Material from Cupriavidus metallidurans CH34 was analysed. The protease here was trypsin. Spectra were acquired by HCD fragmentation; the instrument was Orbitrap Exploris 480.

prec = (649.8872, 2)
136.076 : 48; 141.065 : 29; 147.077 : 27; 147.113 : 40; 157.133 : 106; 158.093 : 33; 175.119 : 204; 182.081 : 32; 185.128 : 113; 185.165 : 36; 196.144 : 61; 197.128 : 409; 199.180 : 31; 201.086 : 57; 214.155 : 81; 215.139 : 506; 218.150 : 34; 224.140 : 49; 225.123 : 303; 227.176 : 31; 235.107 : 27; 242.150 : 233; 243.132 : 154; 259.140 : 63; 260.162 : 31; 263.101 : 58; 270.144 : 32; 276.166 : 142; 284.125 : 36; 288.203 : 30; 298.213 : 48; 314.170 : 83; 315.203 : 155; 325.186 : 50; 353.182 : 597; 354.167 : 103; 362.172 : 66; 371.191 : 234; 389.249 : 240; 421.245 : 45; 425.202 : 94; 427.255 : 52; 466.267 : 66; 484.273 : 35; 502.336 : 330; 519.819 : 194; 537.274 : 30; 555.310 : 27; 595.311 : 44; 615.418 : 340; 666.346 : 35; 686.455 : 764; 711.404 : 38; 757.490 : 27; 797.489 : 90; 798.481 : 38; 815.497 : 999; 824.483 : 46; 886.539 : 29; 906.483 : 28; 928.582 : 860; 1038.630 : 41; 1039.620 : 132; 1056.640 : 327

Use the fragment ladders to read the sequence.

The precursor's neutral mass is 1297.760 Da, given m/z 649.8872 and charge 2+.

y series, read from the C-terminus, beginning at water plus a proton (19.018):
y1 175.119: +156.101 = R
y2 276.166: +101.047 = T
y3 389.249: +113.083 = L/I
y4 502.336: +113.087 = L/I
y5 615.418: +113.082 = L/I
y6 686.455: +71.037 = A
y7 815.497: +129.042 = E
y8 928.582: +113.085 = L/I
y9 1056.640: +128.058 = Q
What is left from the last y ion to MH+: 242.13 = maybe E + L/I, or K + N; order not shown

Take a proton (1.007) as the start and read the b series from the N-terminus:
b2 243.132: +242.125 = maybe E + L/I, or K + N; order not shown
b3 371.191: +128.059 = Q
b4 484.273: +113.082 = L/I

Reading, N- to C-terminus: <gap 242.125>QLEALLLTR (unresolved stretches are given as masses). Read L as L or I.

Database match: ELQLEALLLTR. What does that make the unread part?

242.125 Da is EL, whose residues add up to 242.127.
The whole peptide comes to 1297.761 Da, against 1297.760 measured.

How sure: 99%
Marked peaks: {"int. AL-CO": 157.13, "y1-NH3+": 158.09, "y1+": 175.12, "int. AL": 185.13, "int. LL-CO": 199.18, "int. EA": 201.09, "int. LQ-CO": 214.16, "a2+": 215.14, "b2-H2O+": 225.12, "int. LL": 227.18, "int. LQ": 242.15, "b2+": 243.13, "y2-NH3+": 259.14, "y2+": 276.17, "int. ALL": 298.21, "int. LEA": 314.17, "b3-H2O+": 353.18, "b3-NH3+": 354.17, "b3+": 371.19, "y3+": 389.25, "int. LEAL": 427.26, "b4-H2O+": 466.27, "b4+": 484.27, "y4+": 502.34, "y9-H2O++": 519.82, "b5-H2O+": 595.31, "y5+": 615.42, "b6-H2O+": 666.35, "y6+": 686.46, "y7-H2O+": 797.49, "y7+": 815.50, "y8+": 928.58, "y9-H2O+": 1038.63, "y9-NH3+": 1039.62, "y9+": 1056.64}